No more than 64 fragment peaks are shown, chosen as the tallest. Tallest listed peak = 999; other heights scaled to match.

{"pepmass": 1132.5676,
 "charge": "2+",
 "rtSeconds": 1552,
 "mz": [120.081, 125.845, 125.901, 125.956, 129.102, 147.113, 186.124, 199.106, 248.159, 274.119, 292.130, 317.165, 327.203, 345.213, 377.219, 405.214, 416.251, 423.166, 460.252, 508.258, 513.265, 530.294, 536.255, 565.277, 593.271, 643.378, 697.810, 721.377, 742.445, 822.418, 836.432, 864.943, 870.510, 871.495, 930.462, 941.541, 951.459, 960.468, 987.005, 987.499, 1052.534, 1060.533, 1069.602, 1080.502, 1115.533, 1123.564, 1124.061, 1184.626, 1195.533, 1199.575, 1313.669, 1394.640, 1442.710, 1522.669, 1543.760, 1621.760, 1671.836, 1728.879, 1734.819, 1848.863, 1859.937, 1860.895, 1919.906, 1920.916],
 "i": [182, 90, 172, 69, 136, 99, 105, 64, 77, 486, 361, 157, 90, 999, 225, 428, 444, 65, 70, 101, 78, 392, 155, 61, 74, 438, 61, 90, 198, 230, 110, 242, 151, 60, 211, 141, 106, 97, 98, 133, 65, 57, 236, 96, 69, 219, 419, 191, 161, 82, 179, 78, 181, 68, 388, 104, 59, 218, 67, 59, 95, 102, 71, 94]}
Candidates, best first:
1. GSFIMGKTEEDQAQVLNAPTK (99%)
Modified residues: none; Formula: C97H158N26O34S; Calculated monoisotopic mass: 2263.1154 Da; Precursor error: +2.3 ppm; Bonds covered: 19 of 20; Protein's organism: Cellulophaga lytica; Neutral mass: 2263.121 Da
Assigned peaks:
ion	m/z
F immonium	120.081
y1-H2O+	129.102
y1+	147.113
int(GK)	186.124
int(PT)	199.106
y2+	248.159
b3-H2O+	274.119
b3+	292.130
int(MGK)	317.165
y3-H2O+	327.203
y3+	345.213
a4+	377.219
b4+	405.214
y4+	416.251
a5+	508.258
y5-NH3+	513.265
y5+	530.294
b5+	536.255
a6+	565.277
b6+	593.271
y6+	643.378
b13++	697.810
b7+	721.377
y7+	742.445
b8+	822.418
y15++	836.432
y16++	864.943
y8+	870.510
y17++	930.462
y9+	941.541
b9+	951.459
b18++	960.468
y18++	987.005
y18++ isotope	987.499
y19++	1060.533
y10+	1069.602
b10+	1080.502
p-H2O++	1123.564
p-NH3++	1124.061
y11+	1184.626
b11+	1195.533
y12+	1313.669
b13+	1394.640
y13+	1442.710
b14+	1522.669
y14+	1543.760
b15+	1621.760
y16+	1728.879
b16+	1734.819
b17+	1848.863
y17+	1859.937
b18+	1919.906
b18+ isotope	1920.916

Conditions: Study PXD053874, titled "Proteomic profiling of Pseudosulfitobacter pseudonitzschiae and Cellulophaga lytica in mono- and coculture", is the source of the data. Organisms in this study: Cellulophaga lytica and Pseudosulfitobacter pseudonitzschiae. Sample conditions: material: cells from agar colonies; medium: RMAR agar (1.2% agar). The digestion used trypsin. For these measurements the instrument was Orbitrap Exploris 480 and fragmentation was done by HCD.